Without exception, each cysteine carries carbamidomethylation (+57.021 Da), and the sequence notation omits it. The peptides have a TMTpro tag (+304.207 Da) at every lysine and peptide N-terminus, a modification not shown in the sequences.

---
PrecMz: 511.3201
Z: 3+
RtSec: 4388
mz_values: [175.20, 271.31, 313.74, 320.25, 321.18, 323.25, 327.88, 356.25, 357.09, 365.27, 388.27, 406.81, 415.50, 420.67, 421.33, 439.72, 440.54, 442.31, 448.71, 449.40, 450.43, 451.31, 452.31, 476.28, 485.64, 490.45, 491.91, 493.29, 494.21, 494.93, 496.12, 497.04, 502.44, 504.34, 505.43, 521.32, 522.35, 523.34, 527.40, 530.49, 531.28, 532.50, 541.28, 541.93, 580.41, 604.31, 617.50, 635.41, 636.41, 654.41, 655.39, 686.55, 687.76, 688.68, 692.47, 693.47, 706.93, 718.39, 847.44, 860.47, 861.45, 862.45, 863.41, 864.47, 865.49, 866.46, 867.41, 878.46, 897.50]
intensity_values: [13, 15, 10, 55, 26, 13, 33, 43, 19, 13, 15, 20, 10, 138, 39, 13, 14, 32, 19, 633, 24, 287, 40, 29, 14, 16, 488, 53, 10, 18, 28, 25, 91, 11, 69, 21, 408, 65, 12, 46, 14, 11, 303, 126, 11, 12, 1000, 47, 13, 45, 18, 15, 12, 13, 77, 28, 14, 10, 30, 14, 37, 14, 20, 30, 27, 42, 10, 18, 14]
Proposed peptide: HVLGEGLAK
Certainty: confident
Molecular formula: C57[13C]14H120N14[15N]4O18 | Monoisotopic mass: 1530.9379 Da | Explained intensity: 64% | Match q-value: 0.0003 | Source protein: Probable helicase with zinc finger domain (HELZ, P42694) | Protein positions: 82-90 | Neutral mass: 1530.938 Da
Matched peaks: {"y3-H2O": 617.50, "b6++": 449.40, "y2": 522.35, "b8++ or b2": 541.28, "y1": 451.31, "b5++": 420.67, "y4": 692.47, "y3": 635.41, "b3": 654.41, "b4++": 356.25, "y1 iso1": 452.31, "y6-NH3": 861.45, "b3++": 327.88, "b1": 442.31, "b3 iso1": 655.39, "y6-NH3 iso1": 862.45, "y3 iso1": 636.41}

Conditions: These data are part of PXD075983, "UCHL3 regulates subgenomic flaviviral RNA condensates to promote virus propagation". Source species: Homo sapiens. The sample: strain: HEK293; material: streptavidin pulldown of cell lysate; extract: biotinylated proteins (BASU proximity labelling, streptavidin enrichment); mixed conditions: ZIKV sfRNA-BoxB or control RNA motif, Zika virus or mock infection. Digested with trypsin. These are CID spectra acquired on Q Exactive HF. Low-resolution MS/MS; allow 0.5 m/z on fragment masses.